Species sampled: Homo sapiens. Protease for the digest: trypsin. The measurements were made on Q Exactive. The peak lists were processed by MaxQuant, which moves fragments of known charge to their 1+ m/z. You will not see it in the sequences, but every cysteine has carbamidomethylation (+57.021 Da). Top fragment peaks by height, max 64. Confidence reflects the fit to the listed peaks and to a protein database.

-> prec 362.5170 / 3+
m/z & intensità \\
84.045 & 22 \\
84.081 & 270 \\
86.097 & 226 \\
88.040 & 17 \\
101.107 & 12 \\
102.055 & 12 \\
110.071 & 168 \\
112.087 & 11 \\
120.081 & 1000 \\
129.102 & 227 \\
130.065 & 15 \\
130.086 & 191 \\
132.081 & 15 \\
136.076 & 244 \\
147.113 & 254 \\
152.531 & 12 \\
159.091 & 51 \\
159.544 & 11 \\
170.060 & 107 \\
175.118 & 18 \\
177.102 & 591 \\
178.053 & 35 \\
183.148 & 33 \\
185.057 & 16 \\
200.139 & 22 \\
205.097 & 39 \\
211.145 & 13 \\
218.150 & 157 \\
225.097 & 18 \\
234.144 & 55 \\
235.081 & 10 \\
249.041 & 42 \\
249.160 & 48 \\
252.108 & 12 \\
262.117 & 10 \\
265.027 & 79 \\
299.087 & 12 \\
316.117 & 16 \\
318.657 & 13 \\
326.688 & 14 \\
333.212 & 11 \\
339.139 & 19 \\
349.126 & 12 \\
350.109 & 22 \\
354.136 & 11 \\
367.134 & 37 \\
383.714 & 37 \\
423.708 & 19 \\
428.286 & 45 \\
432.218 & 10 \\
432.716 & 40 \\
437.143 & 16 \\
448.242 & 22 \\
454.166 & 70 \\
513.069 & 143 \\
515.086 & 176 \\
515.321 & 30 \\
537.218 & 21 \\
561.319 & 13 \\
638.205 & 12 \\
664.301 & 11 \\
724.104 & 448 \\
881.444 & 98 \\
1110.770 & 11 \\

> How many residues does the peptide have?
Residues: 10.

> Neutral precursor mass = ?
(m/z − 1.00728) × 3 = 1084.529 Da.

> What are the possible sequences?
1. GFDNHSPIAK [0.99]

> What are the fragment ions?
147.113 y1+ | 218.150 y2+ | 428.286 y4+ | 515.321 y5+ | 326.688 y6++ | 383.714 y7++ | 881.444 y8+ | 205.097 b2+ | 129.102 y1-H2O+ | 130.086 y1-NH3+ | 200.139 y2-H2O+ | 249.160 y5-H2O++ | 432.218 y8-H2O++ | 432.716 y8-NH3++ | 177.102 a2+ | 183.148 PI-CO internal | 211.145 PI internal | 225.097 HS internal | 252.108 NH internal | 339.139 NHS internal | 367.134 DNH internal | 454.166 DNHS internal | 84.081 K-NH3 immonium | 86.097 L/I immonium | 88.040 D immonium | 101.107 K immonium | 110.071 H immonium | 120.081 F immonium

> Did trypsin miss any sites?
None.